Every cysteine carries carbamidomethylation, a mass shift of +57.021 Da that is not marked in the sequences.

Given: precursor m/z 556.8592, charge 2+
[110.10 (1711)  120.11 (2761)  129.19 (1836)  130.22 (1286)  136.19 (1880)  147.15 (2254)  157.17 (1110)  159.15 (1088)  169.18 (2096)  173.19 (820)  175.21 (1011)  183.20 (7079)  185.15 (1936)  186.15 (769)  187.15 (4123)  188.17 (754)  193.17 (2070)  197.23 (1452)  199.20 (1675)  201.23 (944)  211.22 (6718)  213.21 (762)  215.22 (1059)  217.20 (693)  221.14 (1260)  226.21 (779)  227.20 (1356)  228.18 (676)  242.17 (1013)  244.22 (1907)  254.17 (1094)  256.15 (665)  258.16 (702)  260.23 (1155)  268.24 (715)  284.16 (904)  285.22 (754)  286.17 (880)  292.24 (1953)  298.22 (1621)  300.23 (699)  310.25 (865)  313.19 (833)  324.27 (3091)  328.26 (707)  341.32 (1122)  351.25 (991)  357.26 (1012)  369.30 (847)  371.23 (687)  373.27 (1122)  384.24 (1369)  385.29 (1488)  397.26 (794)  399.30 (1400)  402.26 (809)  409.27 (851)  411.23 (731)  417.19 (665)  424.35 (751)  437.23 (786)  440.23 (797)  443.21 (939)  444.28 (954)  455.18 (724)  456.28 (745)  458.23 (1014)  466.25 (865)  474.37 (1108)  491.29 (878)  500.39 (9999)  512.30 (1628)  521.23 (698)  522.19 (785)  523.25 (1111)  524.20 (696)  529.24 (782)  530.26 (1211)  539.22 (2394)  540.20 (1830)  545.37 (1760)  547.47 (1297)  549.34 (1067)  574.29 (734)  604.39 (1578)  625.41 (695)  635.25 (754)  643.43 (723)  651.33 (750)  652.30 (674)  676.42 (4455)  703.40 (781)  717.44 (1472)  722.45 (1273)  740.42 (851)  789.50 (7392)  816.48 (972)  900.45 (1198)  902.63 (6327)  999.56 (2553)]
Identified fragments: 147.15 y1+ | 260.23 y2+ | 373.27 y3+ | 474.37 y4+ | 545.37 y5+ | 676.42 y6+ | 789.50 y7+ | 902.63 y8+ | 999.56 y9+ | 500.39 y9++ | 211.22 b2+ | 324.27 b3+ | 437.23 b4+ | 740.42 b7+ | 242.17 y2-H2O+ | 456.28 y4-H2O+ | 193.17 b2-H2O+ | 722.45 b7-H2O+ | 183.20 a2+ | 409.27 a4+
First choice: LPLLMATLLK
Confidence: 99%
Chemical formula: C53H97N11O12S; Calculated mass: 1111.7039 Da; Bonds covered: 9 of 9; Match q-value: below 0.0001; Neutral mass: 1111.704 Da

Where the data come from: Biological source: Salmonella phage SPN3US. enzyme=trypsin. Mass spectrometer: Orbitrap Fusion Lumos. Fragment tolerance: 0.5 m/z.